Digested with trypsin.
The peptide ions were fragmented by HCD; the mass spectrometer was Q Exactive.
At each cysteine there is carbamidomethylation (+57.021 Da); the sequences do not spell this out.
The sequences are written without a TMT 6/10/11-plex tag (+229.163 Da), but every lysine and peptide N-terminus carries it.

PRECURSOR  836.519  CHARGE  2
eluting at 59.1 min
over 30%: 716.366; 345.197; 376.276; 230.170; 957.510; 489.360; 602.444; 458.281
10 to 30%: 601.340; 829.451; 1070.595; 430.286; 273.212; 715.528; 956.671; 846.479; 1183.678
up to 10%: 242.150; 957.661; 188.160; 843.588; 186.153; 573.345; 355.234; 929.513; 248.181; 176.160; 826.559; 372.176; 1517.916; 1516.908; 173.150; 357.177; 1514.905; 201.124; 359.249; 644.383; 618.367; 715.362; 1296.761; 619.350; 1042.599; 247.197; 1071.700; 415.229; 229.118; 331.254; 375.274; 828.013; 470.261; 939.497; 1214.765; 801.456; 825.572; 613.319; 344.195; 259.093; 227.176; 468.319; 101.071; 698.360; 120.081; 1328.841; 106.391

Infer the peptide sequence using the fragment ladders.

The 2+ precursor at m/z 836.519 corresponds to a neutral mass of 1671.023 Da.

y ions: C-terminus first, starting mass water plus a proton (19.018):
y1 376.276: +357.258 = K(+229.16)
y2 489.360: +113.084 = L/I
y3 602.444: +113.084 = L/I
y4 715.528: +113.084 = L/I
y5 843.588: +128.060 = Q
y6 956.671: +113.083 = L/I
y7 1071.700: +115.029 = D
y8 1214.765: +143.065 = E(+14.02)
From the last y ion to the whole peptide (MH+): 457.27 = a mass that would fit D + L/I, or E + V, or M + P, or N + N, after taking off the terminal +229.16

With a proton (1.007) as the starting point, the b ladder from the N-terminus reads:
b1 345.197: +344.190 = D with the terminal +229.16
b2 458.281: +113.084 = L/I
b3 601.340: +143.059 = E(+14.02)
b4 716.366: +115.026 = D
b5 829.451: +113.085 = L/I
b6 957.510: +128.059 = Q
b7 1070.595: +113.085 = L/I
b8 1183.678: +113.083 = L/I
b9 1296.761: +113.083 = L/I
Final b -> MH+ less water: 357.26 = K(+229.16)

The spectrum is assigned to DLE(+14.02)DLQILIK, calculated mass 1671.022 Da. The steps do not tell L from I, so the letters chosen there are not shown by the ladders.

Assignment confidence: fairly high, 90%
What each peak is: b4 = 716.366; b1 = 345.197; y1 = 376.276; cleaved tag = 230.170; b6 = 957.510; y2 = 489.360; y3 = 602.444; b2 = 458.281; b3 = 601.340; b5 = 829.451; b7 = 1070.595; a2 = 430.286; y4 = 715.528; y6 = 956.671; b8 = 1183.678; internal LQ = 242.150; y5 = 843.588; a3 = 573.345; internal LQI = 355.234; a6 = 929.513; y5-NH3 = 826.559; internal LE(+14.02)D = 372.176; internal DLQ = 357.177; internal DL-CO = 201.124; y1-NH3 = 359.249; b9 = 1296.761; a7 = 1042.599; y7 = 1071.700; internal DL = 229.118; p-NH3++ = 828.013; internal DLQI = 470.261; b6-H2O = 939.497; y8 = 1214.765; a5 = 801.456; internal E(+14.02)D = 259.093; internal IL = 227.176; internal LQIL = 468.319; Imm-Q = 101.071; b4-H2O = 698.360